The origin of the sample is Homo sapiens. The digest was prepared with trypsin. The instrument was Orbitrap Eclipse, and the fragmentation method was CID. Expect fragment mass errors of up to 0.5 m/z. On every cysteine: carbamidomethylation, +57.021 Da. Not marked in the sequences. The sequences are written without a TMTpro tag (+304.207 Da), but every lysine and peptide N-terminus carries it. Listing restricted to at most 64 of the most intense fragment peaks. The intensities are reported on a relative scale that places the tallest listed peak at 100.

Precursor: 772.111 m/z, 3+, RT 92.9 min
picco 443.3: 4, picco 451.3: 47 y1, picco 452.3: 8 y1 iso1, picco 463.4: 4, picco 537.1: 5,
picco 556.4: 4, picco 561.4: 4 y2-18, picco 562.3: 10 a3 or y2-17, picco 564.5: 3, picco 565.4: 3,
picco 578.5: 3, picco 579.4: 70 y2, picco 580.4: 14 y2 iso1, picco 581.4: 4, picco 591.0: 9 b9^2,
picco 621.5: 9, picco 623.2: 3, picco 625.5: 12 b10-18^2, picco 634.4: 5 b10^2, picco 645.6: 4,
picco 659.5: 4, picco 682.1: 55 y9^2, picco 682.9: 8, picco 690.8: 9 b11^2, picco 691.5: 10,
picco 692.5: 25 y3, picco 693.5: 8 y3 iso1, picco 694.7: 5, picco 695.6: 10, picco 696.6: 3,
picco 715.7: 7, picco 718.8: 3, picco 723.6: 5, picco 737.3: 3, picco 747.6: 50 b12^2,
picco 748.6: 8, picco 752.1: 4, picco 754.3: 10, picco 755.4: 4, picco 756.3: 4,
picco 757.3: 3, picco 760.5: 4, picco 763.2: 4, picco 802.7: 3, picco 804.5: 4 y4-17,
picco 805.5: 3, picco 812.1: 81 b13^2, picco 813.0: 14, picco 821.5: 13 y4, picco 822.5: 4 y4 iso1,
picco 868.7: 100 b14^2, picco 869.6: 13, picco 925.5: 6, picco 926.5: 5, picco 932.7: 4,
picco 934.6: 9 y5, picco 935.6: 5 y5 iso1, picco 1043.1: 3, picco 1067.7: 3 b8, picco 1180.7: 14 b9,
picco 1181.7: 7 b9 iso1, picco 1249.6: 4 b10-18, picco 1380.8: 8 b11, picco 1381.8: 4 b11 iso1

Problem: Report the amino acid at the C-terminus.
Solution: K, lysine.

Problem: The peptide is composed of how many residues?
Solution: 16 residues in total.

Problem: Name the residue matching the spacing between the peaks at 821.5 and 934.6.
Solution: Taking the difference yields 113.1, in agreement with leucine or isoleucine (L/I), residue mass 113.1.

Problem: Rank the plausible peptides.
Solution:
1. DLGGGTFDISILEIQK: 99%

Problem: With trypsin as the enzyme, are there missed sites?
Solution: None were missed.

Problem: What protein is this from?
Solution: Stress-70 protein, mitochondrial (HSPA9, P38646), residues 244 to 259.

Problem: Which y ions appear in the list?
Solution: y1, y2, y3, y4, y5 and y9.